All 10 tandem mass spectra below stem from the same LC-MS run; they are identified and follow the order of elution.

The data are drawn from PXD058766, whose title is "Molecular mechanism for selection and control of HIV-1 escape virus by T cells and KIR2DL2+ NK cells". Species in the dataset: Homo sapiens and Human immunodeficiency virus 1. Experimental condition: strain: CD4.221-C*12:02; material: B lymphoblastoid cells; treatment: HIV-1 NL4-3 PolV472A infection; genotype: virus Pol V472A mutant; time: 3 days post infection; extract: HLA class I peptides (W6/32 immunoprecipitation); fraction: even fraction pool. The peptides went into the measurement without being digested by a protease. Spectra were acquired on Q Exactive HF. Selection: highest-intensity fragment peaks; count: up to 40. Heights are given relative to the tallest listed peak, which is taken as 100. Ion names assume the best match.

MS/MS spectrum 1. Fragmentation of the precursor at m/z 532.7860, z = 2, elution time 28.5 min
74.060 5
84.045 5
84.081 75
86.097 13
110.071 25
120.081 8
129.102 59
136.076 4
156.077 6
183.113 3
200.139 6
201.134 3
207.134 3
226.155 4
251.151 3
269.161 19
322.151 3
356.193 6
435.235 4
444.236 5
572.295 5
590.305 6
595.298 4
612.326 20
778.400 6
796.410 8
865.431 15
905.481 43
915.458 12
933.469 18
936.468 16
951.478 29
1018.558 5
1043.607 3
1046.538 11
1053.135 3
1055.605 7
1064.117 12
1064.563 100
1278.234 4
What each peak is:
- 269.161: y2
- 356.193: y3
- 590.305: y5
- 865.431: y7
- 936.468: y8
- 200.139: b2
- 612.326: b5
- 796.410: b7
- 933.469: b8
- 251.151: y2-H2O
- 435.235: y4-H2O
- 572.295: y5-H2O
- 183.113: b2-NH3
- 595.298: b5-NH3
- 778.400: b7-H2O
- 915.458: b8-H2O
- 1064.563: p
- 322.151: int(HPS)
- 84.045: Q-NH3 immonium
- 84.081: K-NH3 immonium
- 86.097: L/I immonium
- 110.071: H immonium
- 120.081: F immonium
Call: KAFQHPSHL (0.99)
Molecular formula: C49H73N15O12 | Intensity explained: 65% | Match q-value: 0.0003 | Organism: Homo sapiens

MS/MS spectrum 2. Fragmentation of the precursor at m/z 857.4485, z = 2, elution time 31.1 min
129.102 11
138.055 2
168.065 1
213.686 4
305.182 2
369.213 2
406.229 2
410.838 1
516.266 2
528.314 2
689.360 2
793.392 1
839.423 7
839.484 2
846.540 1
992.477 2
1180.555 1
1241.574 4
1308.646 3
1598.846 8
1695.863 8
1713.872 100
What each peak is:
- 305.182: y3
- 406.229: y4
- 1598.846: y15
- 992.477: b9
- 1180.555: b11
- 1308.646: b12
- 129.102: y1-H2O
- 1713.872: p
Call: DTGSYRAQISTKTSAK (0.90)
Molecular formula: C71H120N22O27 | Intensity explained: 77% | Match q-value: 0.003 | Organism: Homo sapiens

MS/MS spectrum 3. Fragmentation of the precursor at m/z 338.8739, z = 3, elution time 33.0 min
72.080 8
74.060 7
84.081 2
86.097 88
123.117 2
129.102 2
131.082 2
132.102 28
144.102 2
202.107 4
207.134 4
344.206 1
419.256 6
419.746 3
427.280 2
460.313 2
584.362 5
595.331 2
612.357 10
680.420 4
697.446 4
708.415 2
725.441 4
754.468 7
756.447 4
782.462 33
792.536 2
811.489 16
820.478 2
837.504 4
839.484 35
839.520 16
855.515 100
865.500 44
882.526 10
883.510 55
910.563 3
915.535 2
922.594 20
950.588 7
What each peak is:
- 132.102: y1
- 915.535: y8
- 612.357: b5
- 725.441: b6
- 782.462: b7
- 883.510: b8
- 595.331: b5-NH3
- 708.415: b6-NH3
- 865.500: b8-H2O
- 584.362: a5
- 697.446: a6
- 754.468: a7
- 855.515: a8
- 72.080: V immonium
- 74.060: T immonium
- 86.097: L/I immonium
Call: VARREIGTL (0.99)
Molecular formula: C43H79N15O13 | Intensity explained: 72% | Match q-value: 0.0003 | Organism: Homo sapiens

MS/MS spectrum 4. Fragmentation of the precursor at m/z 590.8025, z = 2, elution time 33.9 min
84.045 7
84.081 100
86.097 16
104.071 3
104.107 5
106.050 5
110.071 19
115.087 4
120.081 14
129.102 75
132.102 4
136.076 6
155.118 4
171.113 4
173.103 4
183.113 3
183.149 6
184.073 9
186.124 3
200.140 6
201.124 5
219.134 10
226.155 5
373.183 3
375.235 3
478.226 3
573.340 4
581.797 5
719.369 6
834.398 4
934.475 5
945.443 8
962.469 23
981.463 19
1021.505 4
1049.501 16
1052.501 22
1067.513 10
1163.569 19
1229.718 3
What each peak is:
- 132.102: y1
- 219.134: y2
- 719.369: y6
- 834.398: y7
- 981.463: y8
- 1052.501: y9
- 200.140: b2
- 962.469: b8
- 1049.501: b9
- 201.124: y2-H2O
- 183.113: b2-NH3
- 945.443: b8-NH3
- 934.475: a8
- 1021.505: a9
- 581.797: p-H2O++
- 84.045: E-H2O immonium
- 84.081: K-NH3 immonium
- 86.097: L/I immonium
- 120.081: F immonium
Call: KAFDRNTESL (0.99)
Molecular formula: C50H81N15O18 | Intensity explained: 58% | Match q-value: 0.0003 | Organism: Homo sapiens

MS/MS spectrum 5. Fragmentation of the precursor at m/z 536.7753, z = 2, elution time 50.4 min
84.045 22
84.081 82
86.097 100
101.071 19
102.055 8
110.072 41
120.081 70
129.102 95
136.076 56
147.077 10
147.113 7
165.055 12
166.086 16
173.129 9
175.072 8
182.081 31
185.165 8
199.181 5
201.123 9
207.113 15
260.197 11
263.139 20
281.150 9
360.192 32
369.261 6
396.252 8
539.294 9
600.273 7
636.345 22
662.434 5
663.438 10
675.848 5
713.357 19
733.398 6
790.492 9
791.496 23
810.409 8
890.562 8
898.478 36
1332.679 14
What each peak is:
- 166.086: y1
- 263.139: y2
- 360.192: y3
- 898.478: y8
- 175.072: b2
- 600.273: b6
- 713.357: b7
- 810.409: b8
- 147.077: a2
- 539.294: int(PGRDL)
- 636.345: int(PGRDLP)
- 86.097: L/I immonium
- 120.081: F immonium
Call: SSPGRDLPPF (0.99)
Molecular formula: C48H73N13O15 | Intensity explained: 40% | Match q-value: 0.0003 | Organism: Homo sapiens

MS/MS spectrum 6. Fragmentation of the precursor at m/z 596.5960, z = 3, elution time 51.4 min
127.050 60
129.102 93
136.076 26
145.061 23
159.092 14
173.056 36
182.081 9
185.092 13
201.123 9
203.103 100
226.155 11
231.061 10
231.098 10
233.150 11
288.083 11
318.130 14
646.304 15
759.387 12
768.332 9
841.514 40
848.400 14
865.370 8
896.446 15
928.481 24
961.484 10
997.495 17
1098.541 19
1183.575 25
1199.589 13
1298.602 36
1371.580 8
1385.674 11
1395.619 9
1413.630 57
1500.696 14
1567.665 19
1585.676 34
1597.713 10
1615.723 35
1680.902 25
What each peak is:
- 203.103: y2
- 318.130: y3
- 848.400: y8
- 961.484: y9
- 1098.541: y10
- 1199.589: y11
- 1385.674: y12
- 1500.696: y13
- 1615.723: y14
- 173.056: b2
- 288.083: b3
- 1371.580: b12
- 1585.676: b14
- 185.092: y2-H2O
- 1597.713: y14-H2O
- 1567.665: b14-H2O
- 145.061: a2
- 201.123: int(LS)
- 231.061: int(DD)
- 159.092: W immonium
Call: GDDDWTHLSSKEVDPS (0.99)
Molecular formula: C75H110N20O31 | Intensity explained: 45% | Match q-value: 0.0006 | Organism: Homo sapiens

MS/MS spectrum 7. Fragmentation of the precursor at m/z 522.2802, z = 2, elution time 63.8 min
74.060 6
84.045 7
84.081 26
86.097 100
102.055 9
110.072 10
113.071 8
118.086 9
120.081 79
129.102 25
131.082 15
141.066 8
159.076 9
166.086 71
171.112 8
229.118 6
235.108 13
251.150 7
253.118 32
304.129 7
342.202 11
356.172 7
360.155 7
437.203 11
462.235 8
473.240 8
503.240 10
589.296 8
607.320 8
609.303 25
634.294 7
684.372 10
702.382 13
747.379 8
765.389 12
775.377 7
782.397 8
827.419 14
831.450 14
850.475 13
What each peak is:
- 166.086: y1
- 159.076: b2
- 765.389: b7
- 141.066: b2-H2O
- 634.294: b6-H2O
- 747.379: b7-H2O
- 131.082: a2
- 251.150: int(LH)
- 74.060: T immonium
- 84.045: E-H2O immonium
- 86.097: L/I immonium
- 102.055: E immonium
- 110.072: H immonium
- 120.081: F immonium
Call: GTENLHLIF (0.90)
Molecular formula: C48H74N12O14 | Intensity explained: 52% | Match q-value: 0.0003 | Organism: Homo sapiens

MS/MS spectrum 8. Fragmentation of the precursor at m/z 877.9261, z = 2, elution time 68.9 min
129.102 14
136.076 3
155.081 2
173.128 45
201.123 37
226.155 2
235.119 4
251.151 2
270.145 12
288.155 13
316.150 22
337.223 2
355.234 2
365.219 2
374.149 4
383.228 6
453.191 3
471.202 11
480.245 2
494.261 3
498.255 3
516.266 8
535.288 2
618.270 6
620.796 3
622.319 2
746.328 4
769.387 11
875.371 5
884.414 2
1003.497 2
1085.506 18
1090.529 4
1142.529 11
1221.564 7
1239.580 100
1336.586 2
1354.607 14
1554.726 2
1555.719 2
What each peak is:
- 374.149: y3
- 471.202: y4
- 618.270: y5
- 746.328: y6
- 875.371: y7
- 1085.506: y9
- 1142.529: y10
- 1239.580: y11
- 1354.607: y12
- 1554.726: y14
- 201.123: b2
- 288.155: b3
- 516.266: b5
- 453.191: y4-H2O
- 1221.564: y11-H2O
- 1336.586: y12-H2O
- 270.145: b3-H2O
- 383.228: b4-H2O
- 498.255: b5-H2O
- 173.128: a2
- 155.081: int(PG)
- 235.119: int(PH)
- 316.150: int(SLD)
- 365.219: int(PGPL)
- 494.261: int(PGPLE)
- 622.319: int(PGPLEQ)
- 1555.719: y14 isotope
Call: TVSLDPGPLEQFPHSM (0.99)
Molecular formula: C78H119N19O25S | Intensity explained: 88% | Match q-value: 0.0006 | Organism: Homo sapiens

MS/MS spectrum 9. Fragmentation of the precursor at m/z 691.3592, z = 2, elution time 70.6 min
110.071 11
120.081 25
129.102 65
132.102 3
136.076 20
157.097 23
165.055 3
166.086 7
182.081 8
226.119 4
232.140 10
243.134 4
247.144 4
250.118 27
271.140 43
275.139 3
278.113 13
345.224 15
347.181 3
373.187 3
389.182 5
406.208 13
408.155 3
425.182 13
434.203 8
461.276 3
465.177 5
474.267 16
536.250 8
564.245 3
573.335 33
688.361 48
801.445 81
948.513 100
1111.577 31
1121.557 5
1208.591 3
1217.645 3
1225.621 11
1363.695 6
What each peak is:
- 232.140: y2
- 345.224: y3
- 474.267: y4
- 573.335: y5
- 688.361: y6
- 801.445: y7
- 948.513: y8
- 1111.577: y9
- 1225.621: y10
- 157.097: b2
- 271.140: b3
- 434.203: b4
- 1208.591: y10-NH3
- 564.245: b5-NH3
- 129.102: a2
- 406.208: a4
- 243.134: int(EL)
- 250.118: int(NY-CO)
- 278.113: int(NY)
- 425.182: int(NYF)
- 120.081: F immonium
- 136.076: Y immonium
Call: GVNYFLDVELGR (0.99)
Molecular formula: C63H96N16O19 | Intensity explained: 87% | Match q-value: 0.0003 | Organism: Homo sapiens

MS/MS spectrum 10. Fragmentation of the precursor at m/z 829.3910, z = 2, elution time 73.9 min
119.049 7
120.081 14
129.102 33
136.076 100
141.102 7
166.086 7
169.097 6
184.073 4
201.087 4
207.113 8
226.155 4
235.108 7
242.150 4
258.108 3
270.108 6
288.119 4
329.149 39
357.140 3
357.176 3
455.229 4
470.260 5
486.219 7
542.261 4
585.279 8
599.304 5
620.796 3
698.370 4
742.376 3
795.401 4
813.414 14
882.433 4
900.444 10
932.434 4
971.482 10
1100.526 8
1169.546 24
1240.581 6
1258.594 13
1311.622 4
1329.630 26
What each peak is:
- 166.086: y1
- 329.149: y2
- 169.097: b2
- 813.414: b8
- 900.444: b9
- 971.482: b10
- 1100.526: b11
- 1258.594: b13
- 1329.630: b14
- 795.401: b8-H2O
- 882.433: b9-H2O
- 1169.546: b12-H2O
- 1240.581: b13-H2O
- 1311.622: b14-H2O
- 141.102: a2
- 201.087: int(AE)
- 207.113: int(AY-CO)
- 235.108: int(AY)
- 270.108: int(SAE-H2O)
- 288.119: int(SAE)
- 455.229: int(PPPY)
- 542.261: int(PPPYS)
- 120.081: F immonium
- 136.076: Y immonium
Call: APPPYSSISAESAAYF (0.99)
Molecular formula: C77H108N16O25 | Intensity explained: 77% | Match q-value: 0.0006 | Organism: Homo sapiens